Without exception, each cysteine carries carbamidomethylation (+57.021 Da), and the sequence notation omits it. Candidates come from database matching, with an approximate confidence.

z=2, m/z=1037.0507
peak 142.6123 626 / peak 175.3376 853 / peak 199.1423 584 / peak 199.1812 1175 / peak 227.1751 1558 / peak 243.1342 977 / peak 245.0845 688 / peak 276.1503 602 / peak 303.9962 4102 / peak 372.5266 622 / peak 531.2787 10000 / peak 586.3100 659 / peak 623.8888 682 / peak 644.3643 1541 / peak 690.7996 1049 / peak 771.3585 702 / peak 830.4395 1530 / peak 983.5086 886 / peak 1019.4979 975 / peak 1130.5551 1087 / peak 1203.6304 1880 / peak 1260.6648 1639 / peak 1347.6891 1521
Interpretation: LIIEEQSGPYIWIPSAEK
Match confidence: 99%
Modified residues: none; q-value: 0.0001; Organism: Danio rerio; Observed mass: 2072.087 Da; Stretches of unproven order: I3-Q6, P9-Y10, P14-A16, E17-K18
Ion assignments: a2 = 199.18, b2 = 227.18, int. IE = 243.13, y2 = 276.15, y5 = 531.28, y6 = 644.36, y7 = 830.44, b10 = 1130.56, y10 = 1203.63, y11 = 1260.66, y12 = 1347.69

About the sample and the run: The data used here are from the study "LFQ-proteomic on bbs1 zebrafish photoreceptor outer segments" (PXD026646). Origin (species): Danio rerio. Conditions of this sample: material: photoreceptor outer segments (retina); genotype: bbs1 knockout; time: adult, 5 months; extract: sucrose gradient enriched outer segments. For digestion, trypsin was used. Fragmentation: HCD; instrument: Q Exactive HF.